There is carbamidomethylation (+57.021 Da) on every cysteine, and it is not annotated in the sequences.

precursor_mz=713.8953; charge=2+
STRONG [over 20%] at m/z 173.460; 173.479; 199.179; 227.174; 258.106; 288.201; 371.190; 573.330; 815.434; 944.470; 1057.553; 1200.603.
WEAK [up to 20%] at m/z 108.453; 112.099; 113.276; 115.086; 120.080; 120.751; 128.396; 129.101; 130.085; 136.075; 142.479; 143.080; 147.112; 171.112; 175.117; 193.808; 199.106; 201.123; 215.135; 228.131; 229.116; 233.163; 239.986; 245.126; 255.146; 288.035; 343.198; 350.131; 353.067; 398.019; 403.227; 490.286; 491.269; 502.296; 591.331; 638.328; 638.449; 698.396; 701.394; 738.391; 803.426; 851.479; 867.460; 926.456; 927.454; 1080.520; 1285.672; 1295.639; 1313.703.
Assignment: IISDFLFTTLEK
Match confidence: 99%
Lower-ranked matches: none in contention
Formula: C68H107N13O20; Precursor mass error: +0.4 ppm; Explained intensity: 33%; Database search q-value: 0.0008; Source protein: GTPase IMAP family member 8 (H4Q32_005035, A0ABQ8MZR5); Location: 749-760; Protein's organism: Labeo rohita; Neutral mass: 1425.776 Da; Residues whose order the peaks leave open: S3-F5, T9-E11
Peak annotations: 120.080 -> immonium F, 129.101 -> y1-H2O, 130.085 -> y1-NH3, 147.112 -> y1, 199.179 -> a2, 227.174 -> b2, 350.131 -> int SDF, 490.286 -> y4, 491.269 -> y8-NH3^2+, 591.331 -> y5, 738.391 -> y6, 851.479 -> y7, 1200.603 -> y10

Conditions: The biological material was derived from Labeo rohita. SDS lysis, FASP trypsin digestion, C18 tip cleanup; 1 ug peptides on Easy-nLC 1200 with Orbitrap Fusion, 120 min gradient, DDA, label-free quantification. Sample details: material: intestine tissue; treatment: vehicle (PBS injection); time: 48 hours post infection. Protein cleavage by trypsin. Acquisition details: instrument Orbitrap Fusion, fragmentation HCD.